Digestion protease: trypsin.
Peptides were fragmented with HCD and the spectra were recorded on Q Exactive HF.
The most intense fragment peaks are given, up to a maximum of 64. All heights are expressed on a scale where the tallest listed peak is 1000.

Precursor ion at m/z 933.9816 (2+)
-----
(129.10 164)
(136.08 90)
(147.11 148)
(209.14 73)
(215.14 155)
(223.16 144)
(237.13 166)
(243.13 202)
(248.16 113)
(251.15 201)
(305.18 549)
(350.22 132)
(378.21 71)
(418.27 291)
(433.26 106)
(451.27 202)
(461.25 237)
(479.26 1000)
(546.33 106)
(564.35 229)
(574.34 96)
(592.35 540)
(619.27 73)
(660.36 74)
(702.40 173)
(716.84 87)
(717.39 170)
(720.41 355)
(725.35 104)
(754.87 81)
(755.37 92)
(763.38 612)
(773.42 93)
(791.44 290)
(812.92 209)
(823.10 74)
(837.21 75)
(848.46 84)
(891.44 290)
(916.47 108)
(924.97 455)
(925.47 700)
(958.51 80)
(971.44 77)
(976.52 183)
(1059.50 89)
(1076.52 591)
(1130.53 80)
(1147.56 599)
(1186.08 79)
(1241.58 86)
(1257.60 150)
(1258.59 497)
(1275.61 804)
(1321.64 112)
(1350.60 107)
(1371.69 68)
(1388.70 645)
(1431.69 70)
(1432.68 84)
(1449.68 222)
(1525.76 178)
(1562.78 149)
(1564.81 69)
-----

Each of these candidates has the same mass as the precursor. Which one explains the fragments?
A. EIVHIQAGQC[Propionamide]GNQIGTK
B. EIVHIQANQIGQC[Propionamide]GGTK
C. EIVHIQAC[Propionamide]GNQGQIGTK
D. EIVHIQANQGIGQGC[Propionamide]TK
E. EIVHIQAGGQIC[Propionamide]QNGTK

A, peptide EIVHIQAGQC[Propionamide]GNQIGTK.

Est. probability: 0.90
Fragment ions: b(4) (479.26), y(12) (1275.61), prec-17^2+ (925.47), y(13) (1388.70), y(14)^2+ (763.38), y(11) (1147.56), y(10) (1076.52), y(3) (305.18), b(5) (592.35), y(12)-17 (1258.59), prec-18^2+ (924.97), b(6) (720.41), y(4) (418.27), y(8) (891.44), b(7) (791.44), b(4)-18 (461.25), a(5) (564.35), b(13) (1449.68), y(15)^2+ (812.92), b(2) (243.13), a(4) (451.27), internal HI (251.15), b(9) (976.52), y(14) (1525.76), b(6)-18 (702.40), y(7) (717.39), internal VH (237.13), y(1)-18 (129.10), a(2) (215.14), y(12)-18 (1257.60), b(14) (1562.78), y(1) (147.11), internal HI-28 (223.16), internal IVH (350.22), y(2) (248.16), b(12) (1321.64), b(13)^2+ (725.35), b(5)-18 (574.34), b(7)-18 (773.42), y(14)-17^2+ isotope (755.37), y(10)-17 (1059.50), b(13)-17^2+ (716.84), b(13)-18 isotope (1432.68), b(8) (848.46), y(14)-17^2+ (754.87), b(9)-18 (958.51), y(11)-17 (1130.53), y(6) (660.36), internal VH-28 (209.14), b(13)-18 (1431.69), y(13)-17 (1371.69)